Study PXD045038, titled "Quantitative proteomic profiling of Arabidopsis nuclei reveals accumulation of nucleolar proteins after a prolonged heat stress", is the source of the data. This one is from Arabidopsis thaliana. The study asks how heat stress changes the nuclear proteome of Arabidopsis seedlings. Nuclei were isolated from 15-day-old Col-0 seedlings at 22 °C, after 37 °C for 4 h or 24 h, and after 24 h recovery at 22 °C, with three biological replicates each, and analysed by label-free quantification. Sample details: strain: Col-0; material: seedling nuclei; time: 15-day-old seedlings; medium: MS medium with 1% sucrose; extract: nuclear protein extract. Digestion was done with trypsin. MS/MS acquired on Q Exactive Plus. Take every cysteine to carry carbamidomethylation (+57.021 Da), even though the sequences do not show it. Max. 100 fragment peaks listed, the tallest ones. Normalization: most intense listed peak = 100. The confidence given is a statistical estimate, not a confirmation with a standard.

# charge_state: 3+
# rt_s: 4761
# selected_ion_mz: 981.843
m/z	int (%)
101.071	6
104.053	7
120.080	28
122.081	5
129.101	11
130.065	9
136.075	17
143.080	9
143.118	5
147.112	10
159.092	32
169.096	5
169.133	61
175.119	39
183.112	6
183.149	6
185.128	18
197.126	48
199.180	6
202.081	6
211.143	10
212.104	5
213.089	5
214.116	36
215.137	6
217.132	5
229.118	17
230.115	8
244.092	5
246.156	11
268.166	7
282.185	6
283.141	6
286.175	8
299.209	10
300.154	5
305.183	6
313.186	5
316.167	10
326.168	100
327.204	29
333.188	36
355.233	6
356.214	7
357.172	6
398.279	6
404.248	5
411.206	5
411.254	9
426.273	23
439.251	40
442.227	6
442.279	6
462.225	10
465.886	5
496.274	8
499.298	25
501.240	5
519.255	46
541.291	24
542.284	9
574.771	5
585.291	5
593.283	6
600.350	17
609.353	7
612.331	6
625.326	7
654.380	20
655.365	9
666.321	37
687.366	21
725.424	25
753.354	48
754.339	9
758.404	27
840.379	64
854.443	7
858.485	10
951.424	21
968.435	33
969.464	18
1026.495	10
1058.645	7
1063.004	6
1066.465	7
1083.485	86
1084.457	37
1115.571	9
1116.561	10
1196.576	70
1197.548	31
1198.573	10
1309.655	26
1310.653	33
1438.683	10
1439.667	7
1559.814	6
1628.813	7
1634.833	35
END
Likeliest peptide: AAALVDLAEDGIGLPVEILDQSSFGESAR [secure]
PTMs: none
Calculated monoisotopic mass: 2942.4873 Da
Explained intensity: 59%
Backbone bonds with an ion: 21 of 28
Neutral mass: 2942.507 Da
Fragment assignments:
175.119 y1 +R
246.156 y2 +A
333.188 y3 +S
462.225 y4 +E
519.255 y5 +G
666.321 y6 +F
753.354 y7 +S
840.379 y8 +S
968.435 y9 +Q
1083.485 y10 +D
1196.576 y11 +L
1309.655 y12 +I
1438.683 y13 +E
143.080 b2 +AA
214.116 b3 +A
327.204 b4 +L
426.273 b5 +V
541.291 b6 +D
654.380 b7 +L
725.424 b8 +A
1026.495 b11 +EDG
1634.833 b17
316.167 y3-NH3
501.240 y5-H2O
951.424 y9-NH3
1066.465 y10-NH3
299.209 a4
398.279 a5
183.149 int LP-CO
185.128 int AL
211.143 int LP
229.118 int DL
244.092 int DQ
268.166 int GLP
300.154 int DLA
326.168 int PVE
355.233 int AALV
101.071 Q immonium
120.080 F immonium
1310.653 y12 isotope